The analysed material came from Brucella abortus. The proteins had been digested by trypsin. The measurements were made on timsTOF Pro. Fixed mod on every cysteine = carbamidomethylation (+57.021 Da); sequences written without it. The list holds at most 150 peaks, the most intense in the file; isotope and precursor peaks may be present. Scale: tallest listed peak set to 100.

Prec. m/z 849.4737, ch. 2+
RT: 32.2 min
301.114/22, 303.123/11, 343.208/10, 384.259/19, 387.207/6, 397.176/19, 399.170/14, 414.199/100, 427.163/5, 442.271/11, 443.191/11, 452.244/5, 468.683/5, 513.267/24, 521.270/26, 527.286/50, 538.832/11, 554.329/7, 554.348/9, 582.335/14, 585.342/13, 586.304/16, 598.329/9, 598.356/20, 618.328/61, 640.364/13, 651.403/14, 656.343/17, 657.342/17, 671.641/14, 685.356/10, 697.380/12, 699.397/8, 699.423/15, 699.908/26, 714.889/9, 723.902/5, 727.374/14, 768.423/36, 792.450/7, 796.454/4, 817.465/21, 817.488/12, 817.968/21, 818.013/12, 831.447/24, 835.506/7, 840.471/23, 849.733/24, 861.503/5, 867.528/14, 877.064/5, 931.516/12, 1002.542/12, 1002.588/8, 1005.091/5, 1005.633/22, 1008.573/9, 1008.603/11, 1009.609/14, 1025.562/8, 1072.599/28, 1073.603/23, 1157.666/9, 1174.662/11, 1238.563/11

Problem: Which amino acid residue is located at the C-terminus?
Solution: Residue: lysine (K).

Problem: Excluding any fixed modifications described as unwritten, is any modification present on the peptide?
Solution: Yes, the following: oxidation on M14.

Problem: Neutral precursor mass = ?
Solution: That works out to 1696.933 Da: (m/z − 1.00728) × 2.

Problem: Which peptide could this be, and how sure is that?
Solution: NADILVAAVGRPQM[+15.9949]VK
Conf.: secure

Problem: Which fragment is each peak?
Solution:
414.199  b4
618.328  y5
527.286  b5
768.423  b8
1072.599  y10
521.270  y4
831.447  y7
840.471  parent-H2O 2+
1073.603  y10 13C
301.114  b3
397.176  b4-NH3
699.423  y13 2+
697.380  b7
554.329  y5-CH4SO
792.450  y15 2+

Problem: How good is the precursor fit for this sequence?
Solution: Expected m/z 849.4720; deviation +2.0 ppm.

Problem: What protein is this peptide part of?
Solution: Bifunctional protein FolD (folD, Q578R0), residues 204 to 219.